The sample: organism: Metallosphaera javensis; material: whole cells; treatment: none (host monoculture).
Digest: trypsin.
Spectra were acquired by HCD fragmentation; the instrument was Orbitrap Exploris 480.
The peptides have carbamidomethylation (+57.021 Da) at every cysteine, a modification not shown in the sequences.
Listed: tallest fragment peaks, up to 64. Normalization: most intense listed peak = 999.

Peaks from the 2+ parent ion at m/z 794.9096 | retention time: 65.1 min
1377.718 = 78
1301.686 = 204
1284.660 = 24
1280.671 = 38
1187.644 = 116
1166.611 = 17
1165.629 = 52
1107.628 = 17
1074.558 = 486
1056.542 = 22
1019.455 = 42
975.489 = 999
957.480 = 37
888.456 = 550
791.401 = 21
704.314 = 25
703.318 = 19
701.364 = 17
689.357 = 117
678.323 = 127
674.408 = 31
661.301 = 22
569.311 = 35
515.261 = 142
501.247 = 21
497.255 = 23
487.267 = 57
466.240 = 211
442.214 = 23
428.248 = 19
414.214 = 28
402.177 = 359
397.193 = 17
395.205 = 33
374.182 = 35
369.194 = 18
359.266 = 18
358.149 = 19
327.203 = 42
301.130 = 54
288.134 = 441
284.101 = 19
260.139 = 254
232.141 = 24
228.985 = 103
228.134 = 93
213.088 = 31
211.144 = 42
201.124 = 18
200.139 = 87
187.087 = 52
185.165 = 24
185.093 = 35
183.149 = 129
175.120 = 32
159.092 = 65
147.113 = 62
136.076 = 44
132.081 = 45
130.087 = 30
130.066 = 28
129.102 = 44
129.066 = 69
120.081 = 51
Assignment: TWNLVSPLPDAYGR
Reliability: 99%
Alternatives: none
Mods: none | Chemical formula: C73H109N19O21 | Monoisotopic mass: 1587.8045 Da | Mass error: +0.1 ppm | Measured neutral mass: 1587.805 Da | Stretches of unproven order: T1-W2, P9-D10
Interpreted peaks:
mz,ion
136.076,imm Y
159.092,imm W
175.120,y(1)
183.149,int. PL-CO
185.093,int. SP
200.139,int. NL-CO
211.144,int. PL
213.088,int. PD
228.134,int. NL
232.141,y(2)
260.139,a(2)
288.134,b(2)
301.130,int. WN
327.203,int. NLV
374.182,a(3)
395.205,y(3)
402.177,b(3)
414.214,int. WNL
466.240,y(4)
487.267,a(4)
497.255,b(4)-H2O
515.261,b(4)
661.301,y(6)-NH3
678.323,y(6)
701.364,b(6)
791.401,y(7)
888.456,y(8)
957.480,y(9)-H2O
975.489,y(9)
1056.542,y(10)-H2O
1074.558,y(10)
1187.644,y(11)
1284.660,y(12)-NH3
1301.686,y(12)